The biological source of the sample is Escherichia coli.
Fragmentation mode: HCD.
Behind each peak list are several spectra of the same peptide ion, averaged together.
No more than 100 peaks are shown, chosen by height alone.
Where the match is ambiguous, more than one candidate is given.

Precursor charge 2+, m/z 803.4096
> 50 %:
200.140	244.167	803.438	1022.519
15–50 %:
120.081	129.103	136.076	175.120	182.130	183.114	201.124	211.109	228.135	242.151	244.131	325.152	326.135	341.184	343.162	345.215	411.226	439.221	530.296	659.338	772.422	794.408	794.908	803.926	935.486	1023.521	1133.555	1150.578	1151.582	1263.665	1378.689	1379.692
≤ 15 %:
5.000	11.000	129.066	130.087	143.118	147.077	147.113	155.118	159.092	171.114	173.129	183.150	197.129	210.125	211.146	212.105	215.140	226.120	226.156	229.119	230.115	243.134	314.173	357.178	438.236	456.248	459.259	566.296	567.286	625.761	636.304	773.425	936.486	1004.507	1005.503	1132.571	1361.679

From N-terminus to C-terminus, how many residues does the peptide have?
It contains 14 residues.

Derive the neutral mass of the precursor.
A neutral mass of 1604.805 Da follows from (m/z − 1.00728) × 2.

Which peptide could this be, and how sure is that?
QVDLQSYLEANTPK, firm, 99%

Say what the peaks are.
129.103  y(1)-H2O+
130.087  y(1)-NH3+
136.076  immonium Y
147.113  y(1)+
200.140  a(2)+
201.124  internal DL-CO
210.125  b(2)-H2O+
211.109  b(2)-NH3+
215.140  internal LE-CO
226.156  y(2)-H2O+
228.135  b(2)+
229.119  internal DL
242.151  internal LQ
243.134  internal LE
244.167  y(2)+
314.173  internal LEA
325.152  b(3)-H2O+
326.135  b(3)-NH3+
343.162  b(3)+
345.215  y(3)+
357.178  internal DLQ
438.236  b(4)-H2O+
439.221  b(4)-NH3+
456.248  b(4)+
459.259  y(4)+
530.296  y(5)+
566.296  b(5)-H2O+
659.338  y(6)+
772.422  y(7)+
773.425  y(7)+ isotope
794.408  p-H2O++
794.908  p-H2O++ isotope
935.486  y(8)+
936.486  y(8)+ isotope
1004.507  y(9)-H2O+
1005.503  y(9)-H2O+ isotope
1022.519  y(9)+
1023.521  y(9)+ isotope
1132.571  y(10)-H2O+
1133.555  y(10)-NH3+
1150.578  y(10)+
1151.582  y(10)+ isotope
1263.665  y(11)+
1378.689  y(12)+
1379.692  y(12)+ isotope

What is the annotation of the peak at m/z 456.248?
m/z 456.248 corresponds to b(4)+, i.e. the first 4 residues (QVDL), charge 1+.

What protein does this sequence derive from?
Formate dehydrogenase, nitrate-inducible, major subunit (fdnG, P24183), residues 475 to 488.